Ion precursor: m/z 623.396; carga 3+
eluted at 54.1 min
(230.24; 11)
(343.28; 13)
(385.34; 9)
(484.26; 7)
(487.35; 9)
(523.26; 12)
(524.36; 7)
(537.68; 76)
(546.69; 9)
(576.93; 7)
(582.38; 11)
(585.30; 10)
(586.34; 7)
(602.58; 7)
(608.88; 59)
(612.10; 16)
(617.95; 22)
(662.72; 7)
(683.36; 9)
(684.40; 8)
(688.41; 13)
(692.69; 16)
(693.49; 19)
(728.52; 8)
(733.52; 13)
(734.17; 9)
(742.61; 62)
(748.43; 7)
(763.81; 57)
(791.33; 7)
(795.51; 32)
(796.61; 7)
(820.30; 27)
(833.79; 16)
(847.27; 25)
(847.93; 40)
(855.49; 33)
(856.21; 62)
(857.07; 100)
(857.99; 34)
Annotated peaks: 343.28 b1; 385.34 y3; 484.26 y4; 537.68 b6++; 585.30 y5; 602.58 b4; 662.72 y10++; 688.41 a5; 733.52 b10-H2O++; 742.61 b10++; 763.81 y12++; 791.33 b11++; 795.51 y7; 796.61 y7 13C; 847.93 b12++
Best hit: [TMT6plex]-LTTGNK[TMT6plex]PITVPLR (confident)
Modified residues: a TMT 6/10/11-plex tag on the N-terminus and a TMT 6/10/11-plex tag on K6; Formula: C79[13C]8H152N20[15N]2O22; Share of listed intensity explained: 40%; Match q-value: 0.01; Protein: Protein-glucosylgalactosylhydroxylysine glucosidase (Pgghg, Q8BP56); Location: 122-134; Measured neutral mass: 1867.166 Da; Residues whose order the peaks leave open: N5-K6, P7-I8

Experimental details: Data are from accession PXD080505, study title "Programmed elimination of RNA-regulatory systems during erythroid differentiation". The study's record names Homo sapiens and Mus musculus. Sorted reticulocytes lysed in urea, reduced/alkylated, chloroform-methanol precipitated, Trypsin/LysC digested, TMT labeled, pooled, basic pH reversed-phase fractionated (12 fractions), nanoLC on Accucore C18, Orbitrap Lumos/Ascend with FAIMS in SPS-MS3 mode. Experimental condition: material: sorted blood reticulocytes; method: TMT multiplexed, SPS-MS3 with FAIMS; fraction: BPRP fraction 07. The digest was prepared with trypsin. Fragmentation technique: CID. Fragment tolerance: 0.5 m/z.